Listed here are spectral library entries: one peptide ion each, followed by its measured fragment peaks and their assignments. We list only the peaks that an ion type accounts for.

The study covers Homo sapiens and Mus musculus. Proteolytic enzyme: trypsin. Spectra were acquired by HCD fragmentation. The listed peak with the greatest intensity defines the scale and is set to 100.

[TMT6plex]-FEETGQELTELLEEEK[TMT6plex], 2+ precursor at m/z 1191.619
230.1699		100 = whole tag
231.0973		3 = int ET
287.1350		2 = int TGQ
326.1718		3 = int ELT-18
344.1815		4 = int ELT
349.2439		15 = a1
376.2754		37 = y1
377.2382		23 = b1
416.1785		3 = int ETGQ
478.2862		12 = a2
487.3061		3 = y2-18
505.3182		25 = y2
506.2829		28 = b2
607.3282		13 = a3
616.3486		4 = y3-18
634.3603		24 = y3
635.3287		32 = b3
708.3754		7 = a4
736.3708		15 = b4
745.3926		4 = y4-18
763.4022		18 = y4
793.3930		11 = b5
876.4849		16 = y5
893.4557		8 = a6
921.4500		18 = b6
989.5696		11 = y6
1022.4970		5 = a7
1050.4927		24 = b7
1118.6067		6 = y7
1163.5743		10 = b8
1164.5780		11 = b8 isotope
1183.1144		13 = p-17^2+
1219.6591		8 = y8
1220.6536		10 = y8 isotope
1246.6196		3 = b9-18
1247.6190		3 = b9-18 isotope
1264.6217		5 = b9
1265.6277		6 = b9 isotope
1332.7360		5 = y9
1333.7412		6 = y9 isotope
1375.6580		3 = b10-18
1376.6584		5 = b10-18 isotope
1393.6665		9 = b10
1394.6661		14 = b10 isotope
1461.7744		3 = y10
1462.7776		5 = y10 isotope
1506.7467		5 = b11
Est. probability: 99%

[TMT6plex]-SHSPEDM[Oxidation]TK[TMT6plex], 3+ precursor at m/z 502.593
110.0708		8 = immonium H
157.0965		5 = int SP-28
185.0918		7 = int SP
199.1065		21 = int PE-28
227.1018		25 = int PE
227.6335		26 = b2^2+
230.1685		39 = whole tag
262.1438		12 = b3-18^2+
271.1495		30 = b3^2+
289.2070		8 = a1
310.6710		6 = b4-18^2+
317.2013		27 = b1
319.6758		15 = b4^2+
342.1290		25 = int PED
361.1924		10 = y4-18^2+
370.1987		11 = y4^2+
375.1915		10 = b5-18^2+
376.2744		65 = y1
384.1964		16 = b5^2+
426.2647		25 = a2
432.7046		21 = b6-18^2+
436.2492		8 = b2-18
441.7110		28 = b6^2+
451.2443		9 = y6-64^2+
454.2600		78 = b2
459.3111		19 = y2-18
474.2344		8 = y6-18^2+
477.3222		69 = y2
483.2404		20 = y6^2+
513.2974		33 = a3
523.2808		24 = b3-18
541.2917		100 = b3
560.3593		44 = y3-64
624.3578		11 = y3
675.3845		55 = y4-64
739.3837		21 = y4
767.3810		7 = b5
804.4255		22 = y5-64
850.4174		7 = y5-18
868.4219		6 = y5
882.4134		10 = b6
901.4811		12 = y6-64
Est. probability: 99%

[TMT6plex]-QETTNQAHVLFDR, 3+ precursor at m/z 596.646
110.0708		89 = immonium H
120.0807		19 = immonium F
158.0924		11 = y1-17
175.1184		100 = y1
181.1083		9 = int AH-28
209.1025		13 = int AH
209.1385		11 = int HV-28
230.1698		82 = whole tag
237.1326		18 = int HV
330.2339		13 = a1
358.2290		23 = b1
393.7154		19 = y6^2+
437.2142		19 = y3
484.7512		11 = y8-17^2+
487.2771		33 = b2
533.2668		12 = y4-17
550.2964		84 = y4
570.2906		30 = b8^2+
588.3179		40 = b3
649.3657		96 = y5
671.3538		14 = b4-18
689.3677		43 = b4
786.4216		81 = y6
803.4082		53 = b5
857.4565		34 = y7
903.4730		16 = a6
931.4644		44 = b6
985.5068		18 = y8
1002.5021		59 = b7
Est. probability: 99%